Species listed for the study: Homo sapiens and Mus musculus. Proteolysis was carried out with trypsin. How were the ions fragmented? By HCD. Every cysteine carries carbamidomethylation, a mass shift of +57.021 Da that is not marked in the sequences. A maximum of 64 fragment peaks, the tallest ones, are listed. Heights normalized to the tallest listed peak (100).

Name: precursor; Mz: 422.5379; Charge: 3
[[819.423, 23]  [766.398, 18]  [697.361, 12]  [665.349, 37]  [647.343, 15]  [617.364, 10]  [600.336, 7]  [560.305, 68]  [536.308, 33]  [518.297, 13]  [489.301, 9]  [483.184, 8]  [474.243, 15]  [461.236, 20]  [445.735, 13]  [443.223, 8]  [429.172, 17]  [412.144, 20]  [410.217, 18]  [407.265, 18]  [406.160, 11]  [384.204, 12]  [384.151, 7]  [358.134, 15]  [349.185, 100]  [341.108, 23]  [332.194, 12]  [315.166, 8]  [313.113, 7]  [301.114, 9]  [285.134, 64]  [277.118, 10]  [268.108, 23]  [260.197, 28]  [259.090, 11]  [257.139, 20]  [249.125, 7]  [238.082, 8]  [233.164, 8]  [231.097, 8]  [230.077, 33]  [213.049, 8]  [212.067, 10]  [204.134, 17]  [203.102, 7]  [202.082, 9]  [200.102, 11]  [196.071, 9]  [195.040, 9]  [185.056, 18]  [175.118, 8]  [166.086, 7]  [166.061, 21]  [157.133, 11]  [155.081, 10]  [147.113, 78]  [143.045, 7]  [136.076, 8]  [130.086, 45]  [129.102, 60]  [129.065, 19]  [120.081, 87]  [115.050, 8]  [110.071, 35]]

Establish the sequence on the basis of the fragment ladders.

The precursor ion at m/z 422.5379 carries charge 3+, so its neutral mass is 1264.592 Da.

y ions: C-terminus first, starting mass water plus a proton (19.018):
y1 147.113: +128.095 = K
y2 260.197: +113.084 = L/I
y3 407.265: +147.068 = F
y4 536.308: +129.043 = E
y5 665.349: +129.041 = E
y6 766.398: +101.049 = T
Step from the final y ion to the whole peptide (MH+): 499.20 = a gap that this step does not resolve

b series, reading in from the N-terminus, initial value a proton (1.007):
b2 230.077: +229.070 = possibly D + N
b3 301.114: +71.037 = A
b4 358.134: +57.020 = G
b5 429.172: +71.038 = A

From b 429.172, y 766.398 and the neutral mass: 71.04 = A

From these steps alone: <229.070>AGAATEEFLK. Read L as L or I.

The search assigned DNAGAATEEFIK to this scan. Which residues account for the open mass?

Gap 229.070 -> DN (229.070)
Whole peptide: calculated 1264.594 Da, measured 1264.592.

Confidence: 99%
Ion assignments: y1 147.113; y2 260.197; y3 407.265; y3(2+) 204.134; y4 536.308; y5 665.349; y6 766.398; b2 230.077; b3 301.114; b4 358.134; b5 429.172; y1-H2O 129.102; y1-NH3 130.086; y4-H2O 518.297; y5-H2O 647.343; y7-H2O 819.423; y7-H2O(2+) 410.217; y8-H2O(2+) 445.735; y9-H2O(2+) 474.243; b2-H2O 212.067; b2-NH3 213.049; b4-NH3 341.108; b5-NH3 412.144; b6-NH3 483.184; a2 202.082; internal AG 129.065; internal AGA 200.102; internal TE-CO 203.102; internal TE 231.097; internal EF-CO 249.125; internal EE 259.090; internal EF 277.118; internal EEF 406.160; immonium F 120.081